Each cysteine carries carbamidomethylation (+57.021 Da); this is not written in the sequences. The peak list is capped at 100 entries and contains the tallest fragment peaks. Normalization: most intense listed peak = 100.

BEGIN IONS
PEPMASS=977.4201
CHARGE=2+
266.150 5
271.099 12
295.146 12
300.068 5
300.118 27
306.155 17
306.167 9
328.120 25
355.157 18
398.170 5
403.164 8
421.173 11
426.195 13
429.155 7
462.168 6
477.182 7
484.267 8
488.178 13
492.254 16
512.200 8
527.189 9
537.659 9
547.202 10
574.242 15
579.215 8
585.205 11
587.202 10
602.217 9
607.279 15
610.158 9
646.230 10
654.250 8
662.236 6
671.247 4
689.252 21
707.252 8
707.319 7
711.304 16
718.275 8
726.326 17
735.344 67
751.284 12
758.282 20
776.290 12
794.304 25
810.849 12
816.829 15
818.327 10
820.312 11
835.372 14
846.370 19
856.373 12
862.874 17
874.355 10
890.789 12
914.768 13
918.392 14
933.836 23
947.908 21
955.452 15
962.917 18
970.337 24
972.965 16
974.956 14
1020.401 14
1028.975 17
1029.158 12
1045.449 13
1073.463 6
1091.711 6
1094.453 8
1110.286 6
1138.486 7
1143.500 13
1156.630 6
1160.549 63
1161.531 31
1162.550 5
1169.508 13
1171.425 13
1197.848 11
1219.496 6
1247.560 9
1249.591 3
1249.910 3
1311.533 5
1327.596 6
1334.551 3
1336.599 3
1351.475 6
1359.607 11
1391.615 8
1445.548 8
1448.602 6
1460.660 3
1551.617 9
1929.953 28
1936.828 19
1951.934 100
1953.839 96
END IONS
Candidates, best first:
1. ETSMGGGSSPEAQQDSVMR: 90%
PTMs: none; Monoisotopic mass: 1952.8204 Da; Error: +2.7 ppm; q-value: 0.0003; Taxon: Mus musculus; Residues the ladder does not order: E1-G6, G7-S8, P10-E11, A12-Q13, S16-V17, M18-R19
Identified fragments: 300.118 -> b3-H2O, 306.155 -> y2, 426.195 -> internal PEAQ, 488.178 -> b5-H2O, 492.254 -> y4, 602.217 -> b7-H2O, 607.279 -> y5, 689.252 -> b8-H2O, 735.344 -> y6, 776.290 -> b9-H2O, 794.304 -> b9, 846.370 -> y7-NH3, 1020.401 -> b11, 1143.500 -> y10-NH3, 1160.549 -> y10, 1219.496 -> b13, 1247.560 -> y11, 1391.615 -> y13, 1445.548 -> b15-NH3

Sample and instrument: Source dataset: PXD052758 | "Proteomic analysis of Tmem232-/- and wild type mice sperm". Source species: Mus musculus. Experimental condition: material: sperm from caudal epididymis; time: 8 weeks old; multiplexed genotypes: Tmem232 knockout and wild type. Digest: trypsin. Instrument of acquisition: timsTOF Pro. The software merged each recognised isotope cluster into one peak at charge 1.